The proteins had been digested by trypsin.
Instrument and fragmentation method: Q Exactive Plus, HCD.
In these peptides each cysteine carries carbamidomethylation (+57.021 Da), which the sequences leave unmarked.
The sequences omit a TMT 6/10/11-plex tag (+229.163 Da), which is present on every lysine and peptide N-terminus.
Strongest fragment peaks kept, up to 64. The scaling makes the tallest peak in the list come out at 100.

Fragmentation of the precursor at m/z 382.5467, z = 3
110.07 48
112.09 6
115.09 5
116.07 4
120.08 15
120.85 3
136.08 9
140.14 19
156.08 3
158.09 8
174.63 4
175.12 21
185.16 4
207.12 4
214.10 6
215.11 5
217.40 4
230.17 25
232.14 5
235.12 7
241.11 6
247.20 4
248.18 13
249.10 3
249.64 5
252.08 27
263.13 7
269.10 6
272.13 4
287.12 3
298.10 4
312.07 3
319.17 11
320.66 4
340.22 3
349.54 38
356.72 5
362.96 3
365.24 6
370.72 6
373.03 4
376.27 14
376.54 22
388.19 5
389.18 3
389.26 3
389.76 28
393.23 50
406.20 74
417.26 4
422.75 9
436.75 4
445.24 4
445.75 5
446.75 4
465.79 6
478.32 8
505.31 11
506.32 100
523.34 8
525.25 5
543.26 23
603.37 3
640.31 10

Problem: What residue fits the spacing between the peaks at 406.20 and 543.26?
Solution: For a gap of 137.06, the match is histidine (H), with residue mass 137.06.

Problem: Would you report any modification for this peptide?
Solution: No, none to report.

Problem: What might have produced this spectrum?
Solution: YLPHSSGR (prob. 99%)

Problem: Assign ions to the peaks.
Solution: imm H 110.07, imm R-NH3 112.09, imm Y 136.08, y1-NH3 158.09, y1 175.12, int. PH-CO 207.12, y2-NH3 215.11, intact tag 230.17, y2 232.14, int. PH 235.12, y5-H2O^2+ 263.13, y5^2+ 272.13, y3 319.17, y6^2+ 320.66, a1 365.24, b4^2+ 370.72, parent-H2O^3+ 376.54, y4-H2O 388.19, y4-NH3 389.18, b1 393.23, y4 406.20, a2 478.32, b2 506.32, y5-H2O 525.25, y5 543.26, b3 603.37, y6 640.31

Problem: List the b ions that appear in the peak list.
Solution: b1, b2, b3 and b4.